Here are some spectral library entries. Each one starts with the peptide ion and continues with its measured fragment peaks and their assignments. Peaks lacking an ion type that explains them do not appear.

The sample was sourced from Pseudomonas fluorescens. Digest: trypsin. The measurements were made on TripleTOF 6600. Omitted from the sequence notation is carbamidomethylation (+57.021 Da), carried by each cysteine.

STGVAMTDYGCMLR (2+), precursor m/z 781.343
189.085,"2" [b2]; 246.107,"2" [b3]; 317.183,"6" [a4]; 327.163,"2" [b4-18]; 345.175,"6" [b4]; 398.206,"3" [b5-18];
416.214,"3" [b5]; 547.251,"3" [b6]; 636.291,"15" [y5]; 648.302,"2" [b7]; 763.323,"2" [b8]; 799.355,"24" [y6];
914.384,"24" [y7]; 1015.430,"58" [y8]; 1146.466,"56" [y9]; 1217.505,"100" [y10]; 1373.605,"5" [y12]
Confidence in the match: almost certain, 99%

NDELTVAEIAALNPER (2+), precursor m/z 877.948
86.096,"46" [L/I immonium]; 359.119,"14" [b3]; 401.212,"15" [y3]; 515.261,"20" [y4]; 628.341,"12" [y5]; 699.382,"31" [y6];
753.378,"14" [y7-17]; 770.414,"30" [y7]; 869.438,"13" [parent-17^2]; 883.516,"38" [y8]; 1012.539,"24" [y9]; 1083.575,"100" [y10];
1182.643,"16" [y11]; 1283.704,"34" [y12]; 1396.756,"18" [y13]
Confidence in the match: almost certain, 99%